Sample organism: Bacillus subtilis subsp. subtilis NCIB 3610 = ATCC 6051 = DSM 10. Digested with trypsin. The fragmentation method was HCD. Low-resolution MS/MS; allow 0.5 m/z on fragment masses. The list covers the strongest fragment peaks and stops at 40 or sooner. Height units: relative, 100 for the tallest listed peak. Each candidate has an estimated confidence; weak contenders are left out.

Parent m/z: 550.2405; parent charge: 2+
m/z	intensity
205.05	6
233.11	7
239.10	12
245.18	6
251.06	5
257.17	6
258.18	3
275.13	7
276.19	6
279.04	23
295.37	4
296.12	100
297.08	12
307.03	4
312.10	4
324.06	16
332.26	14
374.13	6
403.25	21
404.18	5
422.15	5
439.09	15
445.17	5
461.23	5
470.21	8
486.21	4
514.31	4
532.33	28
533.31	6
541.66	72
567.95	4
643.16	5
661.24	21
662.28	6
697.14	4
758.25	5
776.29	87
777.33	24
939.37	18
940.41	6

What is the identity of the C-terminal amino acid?
Lysine [K].

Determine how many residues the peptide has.
Its length is 9 residues.

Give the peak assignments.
{"275.13": "y2 +KK", "332.26": "y3 +G", "403.25": "y4 +A", "532.33": "y5 +E", "661.24": "y6 +E", "776.29": "y7 +D", "939.37": "y8 +Y", "470.21": "y8(2+)", "324.06": "b2 +C[Carbamidomethyl]Y", "439.09": "b3 +D", "697.14": "b5 +EE", "257.17": "y2-18", "514.31": "y5-18", "758.25": "y7-18", "307.03": "b2-17", "296.12": "a2", "541.66": "precursor-18(2+)", "404.18": "y4+i", "533.31": "y5+i", "662.28": "y6+i", "777.33": "y7+i", "940.41": "y8+i"}

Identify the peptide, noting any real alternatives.
C[Carbamidomethyl]YDEEAGKK
Posterior probability: 99%

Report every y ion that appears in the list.
y2, y3, y4, y5, y6, y7 and y8.